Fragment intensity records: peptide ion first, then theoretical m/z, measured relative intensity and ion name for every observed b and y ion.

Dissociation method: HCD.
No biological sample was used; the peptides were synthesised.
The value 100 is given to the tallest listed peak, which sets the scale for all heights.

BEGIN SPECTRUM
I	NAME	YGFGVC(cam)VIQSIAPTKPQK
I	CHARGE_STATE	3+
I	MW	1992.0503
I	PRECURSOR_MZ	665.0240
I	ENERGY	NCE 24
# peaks
147.113 = 2.7 y1
221.092 = 32.4 b2
349.713 = 16.2 y6²⁺
368.160 = 16.2 b3
372.224 = 13.5 y3
385.232 = 13.5 y7²⁺
425.182 = 10.8 b4
485.290 = 5.4 y9²⁺
524.250 = 16.2 b5
549.319 = 5.4 y10²⁺
605.861 = 13.5 y11²⁺
655.396 = 10.8 y12²⁺
684.281 = 2.7 b6
698.420 = 59.5 y6
735.411 = 81.1 y13²⁺
769.457 = 40.6 y7
783.349 = 8.1 b7
784.945 = 21.6 y14²⁺
813.456 = 100.0 y15²⁺
882.541 = 5.4 y8
886.990 = 43.2 y16²⁺
896.433 = 5.4 b8
915.501 = 59.5 y17²⁺
969.573 = 10.8 y9
1024.492 = 2.7 b9
1097.631 = 5.4 y10
1111.524 = 8.1 b10
END SPECTRUM

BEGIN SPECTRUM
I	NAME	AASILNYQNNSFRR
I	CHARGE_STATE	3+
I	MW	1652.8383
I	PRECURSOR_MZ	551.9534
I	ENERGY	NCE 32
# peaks
143.081 = 15.0 b2
175.119 = 6.0 y1
230.114 = 9.0 b3
343.198 = 2.0 b4
397.207 = 2.0 y6²⁺
461.236 = 4.0 y7²⁺
542.768 = 14.0 y8²⁺
599.789 = 49.0 y9²⁺
656.331 = 100.0 y10²⁺
712.873 = 26.0 y11²⁺
756.389 = 94.0 y12²⁺
791.908 = 12.0 y13²⁺
END SPECTRUM

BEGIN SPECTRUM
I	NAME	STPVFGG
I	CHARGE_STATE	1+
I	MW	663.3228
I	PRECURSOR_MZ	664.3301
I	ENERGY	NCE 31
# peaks
189.087 = 2.0 b2
280.129 = 30.0 y3
286.140 = 10.0 b3
379.198 = 2.0 y4
385.208 = 25.0 b4
476.250 = 100.0 y5
532.277 = 9.0 b5
589.298 = 2.0 b6
END SPECTRUM

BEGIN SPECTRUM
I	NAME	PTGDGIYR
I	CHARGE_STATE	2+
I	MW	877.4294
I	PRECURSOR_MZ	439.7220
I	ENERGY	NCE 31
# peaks
175.119 = 13.0 y1
199.108 = 11.0 b2
338.182 = 4.0 y2
371.156 = 4.0 b4
508.288 = 56.0 y4
623.315 = 10.0 y5
680.336 = 63.0 y6
781.384 = 100.0 y7
END SPECTRUM

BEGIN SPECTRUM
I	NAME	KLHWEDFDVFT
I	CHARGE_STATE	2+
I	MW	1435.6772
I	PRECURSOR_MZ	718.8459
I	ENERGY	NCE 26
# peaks
120.066 = 9.0 y1
242.186 = 2.0 b2
267.134 = 74.0 y2
366.202 = 1.0 y3
379.245 = 10.0 b3
478.735 = 2.0 b7²⁺
536.248 = 63.0 b8²⁺
565.325 = 4.0 b4
585.783 = 100.0 b9²⁺
659.317 = 47.0 b10²⁺
694.367 = 5.0 b5
809.394 = 5.0 b6
956.462 = 4.0 b7
1071.489 = 32.0 b8
1170.558 = 84.0 b9
1195.505 = 1.0 y9
1317.626 = 5.0 b10
END SPECTRUM

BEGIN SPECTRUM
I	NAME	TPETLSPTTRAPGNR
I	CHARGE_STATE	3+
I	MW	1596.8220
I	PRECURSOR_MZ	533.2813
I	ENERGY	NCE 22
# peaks
199.108 = 25.0 b2
328.150 = 15.4 b3
429.198 = 11.5 b4
443.236 = 3.8 y4
485.265 = 40.4 y9²⁺
514.273 = 3.8 y5
528.781 = 84.6 y10²⁺
542.282 = 7.7 b5
585.323 = 57.7 y11²⁺
629.314 = 3.8 b6
635.847 = 76.9 y12²⁺
700.368 = 100.0 y13²⁺
748.894 = 13.5 y14²⁺
END SPECTRUM

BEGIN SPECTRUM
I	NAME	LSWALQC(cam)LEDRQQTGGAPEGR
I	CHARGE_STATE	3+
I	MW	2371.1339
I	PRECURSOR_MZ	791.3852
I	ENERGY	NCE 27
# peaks
175.119 = 2.0 y1
201.123 = 6.0 b2
232.140 = 10.0 y2
387.203 = 13.0 b3
458.240 = 36.0 b4
529.273 = 2.0 y5
571.324 = 7.0 b5
578.794 = 24.0 y11²⁺
586.294 = 6.0 y6
636.308 = 22.0 y12²⁺
643.316 = 18.0 y7
686.838 = 2.0 b11²⁺
699.382 = 3.0 b6
700.829 = 21.0 y13²⁺
744.363 = 21.0 y8
757.371 = 25.0 y14²⁺
814.896 = 3.0 b13²⁺
837.387 = 85.0 y15²⁺
859.413 = 2.0 b7
865.420 = 2.0 b14²⁺
872.422 = 5.0 y9
901.416 = 100.0 y16²⁺
957.960 = 95.0 y17²⁺
993.477 = 78.0 y18²⁺
1000.481 = 2.0 y10
1086.516 = 21.0 y19²⁺
1130.032 = 15.0 y20²⁺
1156.582 = 1.0 y11
1216.567 = 1.0 b10
END SPECTRUM